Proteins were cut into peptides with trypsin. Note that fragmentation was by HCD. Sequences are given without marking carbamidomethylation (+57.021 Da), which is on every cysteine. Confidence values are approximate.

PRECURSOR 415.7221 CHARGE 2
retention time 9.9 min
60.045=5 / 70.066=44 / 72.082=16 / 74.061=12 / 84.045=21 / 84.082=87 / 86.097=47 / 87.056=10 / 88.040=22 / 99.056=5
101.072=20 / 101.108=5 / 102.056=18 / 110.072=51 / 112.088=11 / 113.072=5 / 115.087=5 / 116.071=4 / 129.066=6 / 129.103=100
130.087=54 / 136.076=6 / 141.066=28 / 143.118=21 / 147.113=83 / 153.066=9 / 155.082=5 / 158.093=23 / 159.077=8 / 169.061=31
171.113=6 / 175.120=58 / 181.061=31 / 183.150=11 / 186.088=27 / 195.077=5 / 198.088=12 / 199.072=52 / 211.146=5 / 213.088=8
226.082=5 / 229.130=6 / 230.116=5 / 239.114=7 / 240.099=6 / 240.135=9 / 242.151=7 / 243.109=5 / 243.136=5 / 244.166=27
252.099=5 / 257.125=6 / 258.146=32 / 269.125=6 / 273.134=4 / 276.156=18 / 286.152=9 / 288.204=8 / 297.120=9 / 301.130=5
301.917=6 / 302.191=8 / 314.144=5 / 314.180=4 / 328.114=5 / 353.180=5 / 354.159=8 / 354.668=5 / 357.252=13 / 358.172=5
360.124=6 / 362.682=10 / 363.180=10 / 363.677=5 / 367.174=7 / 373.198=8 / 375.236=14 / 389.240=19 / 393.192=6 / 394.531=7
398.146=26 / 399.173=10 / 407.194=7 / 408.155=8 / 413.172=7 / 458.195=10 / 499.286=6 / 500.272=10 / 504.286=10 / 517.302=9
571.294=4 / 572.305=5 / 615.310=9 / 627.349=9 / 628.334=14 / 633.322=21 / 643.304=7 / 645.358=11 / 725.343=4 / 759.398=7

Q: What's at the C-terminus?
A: Lysine, K.

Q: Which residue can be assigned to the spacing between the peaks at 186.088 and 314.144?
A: A difference of 128.056 is observed; it matches glutamine (Q), residue mass 128.059.

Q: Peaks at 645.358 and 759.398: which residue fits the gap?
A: The step is 114.040; asparagine (N) has residue mass 114.043 and matches it.

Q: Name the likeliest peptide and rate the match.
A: ANQQLEK
ID confidence: 99%

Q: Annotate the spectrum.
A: 147.113 [y1]; 276.156 [y2]; 389.240 [y3]; 517.302 [y4]; 645.358 [y5]; 759.398 [y6]; 186.088 [b2]; 314.144 [b3]; 129.103 [y1-H2O]; 130.087 [y1-NH3]; 258.146 [y2-H2O]; 499.286 [y4-H2O]; 500.272 [y4-NH3]; 627.349 [y5-H2O]; 628.334 [y5-NH3]; 314.180 [y5-H2O^2]; 169.061 [b2-NH3]; 297.120 [b3-NH3]; 158.093 [a2]; 286.152 [a3]; 84.045 [imm E-H2O]; 84.082 [imm K-NH3]; 86.097 [imm L/I]; 87.056 [imm N]; 101.072 [imm Q]; 101.108 [imm K]; 102.056 [imm E]

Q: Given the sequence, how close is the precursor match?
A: Taking 415.7220 as the calculated m/z, the error equals +0.3 ppm.

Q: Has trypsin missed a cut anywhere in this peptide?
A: None.